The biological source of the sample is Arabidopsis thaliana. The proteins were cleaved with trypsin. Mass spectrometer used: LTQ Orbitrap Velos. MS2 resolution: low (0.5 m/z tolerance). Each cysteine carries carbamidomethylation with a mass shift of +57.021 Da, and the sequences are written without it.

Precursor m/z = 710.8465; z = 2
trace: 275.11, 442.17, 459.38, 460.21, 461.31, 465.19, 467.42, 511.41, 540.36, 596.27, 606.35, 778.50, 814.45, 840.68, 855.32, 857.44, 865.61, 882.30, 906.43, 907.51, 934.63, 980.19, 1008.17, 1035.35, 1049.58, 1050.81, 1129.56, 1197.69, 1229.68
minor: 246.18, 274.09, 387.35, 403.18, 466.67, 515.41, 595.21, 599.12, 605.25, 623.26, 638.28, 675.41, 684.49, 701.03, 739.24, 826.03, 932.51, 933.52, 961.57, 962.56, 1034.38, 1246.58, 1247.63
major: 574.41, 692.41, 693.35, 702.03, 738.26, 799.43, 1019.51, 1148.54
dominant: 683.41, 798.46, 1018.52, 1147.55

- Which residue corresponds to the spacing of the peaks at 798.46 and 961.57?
  The spacing comes out at 163.11. That corresponds to tyrosine (Y), residue mass 163.06.

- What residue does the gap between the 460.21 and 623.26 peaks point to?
  The residue matching the gap of 163.05 is tyrosine (Y), residue mass 163.06.

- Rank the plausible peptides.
  SWEGYDPAQLVR
Probability: 99%
Runners-up: none in contention

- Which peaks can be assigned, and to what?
  m/z 246.18: a(2)
m/z 274.09: b(2)
m/z 387.35: y(3)
m/z 403.18: b(3)
m/z 442.17: b(4)-H2O
m/z 460.21: b(4)
m/z 515.41: y(4)
m/z 574.41: y(10)^2
m/z 595.21: a(5)
m/z 605.25: b(5)-H2O
m/z 606.35: b(5)-H2O iso1
m/z 623.26: b(5)
m/z 683.41: y(6)
m/z 684.49: y(6) iso1
m/z 702.03: prec-H2O^2
m/z 738.26: b(6)
m/z 739.24: b(6) iso1
m/z 798.46: y(7)
m/z 799.43: y(7) iso1
m/z 906.43: b(8)
m/z 961.57: y(8)
m/z 962.56: y(8) iso1
m/z 1018.52: y(9)
m/z 1019.51: y(9) iso1
m/z 1034.38: b(9)
m/z 1035.35: b(9) iso1
m/z 1147.55: y(10)
m/z 1148.54: y(10) iso1
m/z 1229.68: b(11)-NH3
m/z 1246.58: b(11)
m/z 1247.63: b(11) iso1